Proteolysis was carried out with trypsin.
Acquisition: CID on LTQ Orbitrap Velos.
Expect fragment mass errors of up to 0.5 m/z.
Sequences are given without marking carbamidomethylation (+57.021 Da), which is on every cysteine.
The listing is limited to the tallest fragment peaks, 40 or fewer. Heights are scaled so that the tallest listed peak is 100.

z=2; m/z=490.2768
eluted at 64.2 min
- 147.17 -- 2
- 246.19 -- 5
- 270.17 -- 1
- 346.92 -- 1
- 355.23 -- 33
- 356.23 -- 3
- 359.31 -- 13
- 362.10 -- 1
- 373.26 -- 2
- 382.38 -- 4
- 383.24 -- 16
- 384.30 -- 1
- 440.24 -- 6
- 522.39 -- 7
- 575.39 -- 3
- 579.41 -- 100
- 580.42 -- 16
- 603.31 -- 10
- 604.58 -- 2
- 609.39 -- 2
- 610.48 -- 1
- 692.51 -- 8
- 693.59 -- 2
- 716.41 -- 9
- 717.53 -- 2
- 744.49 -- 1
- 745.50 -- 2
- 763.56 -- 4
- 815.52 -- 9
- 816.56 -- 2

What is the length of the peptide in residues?
9 amino acid residues.

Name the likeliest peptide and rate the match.
ESAIGYLVK
Match probability: 99%
Runners-up: none

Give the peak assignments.
y1 147.17; y2 246.19; b3-H2O 270.17; y3 359.31; a4 373.26; y7^2+ 382.38; b4-H2O 383.24; b4-H2O 13C 384.30; b5-H2O 440.24; y4 522.39; y5 579.41; y5 13C 580.42; b6-H2O 603.31; y6 692.51; y6 13C 693.59; b7-H2O 716.41; b7-H2O 13C 717.53; y7-H2O 745.50; y7 763.56; b8-H2O 815.52; b8-H2O 13C 816.56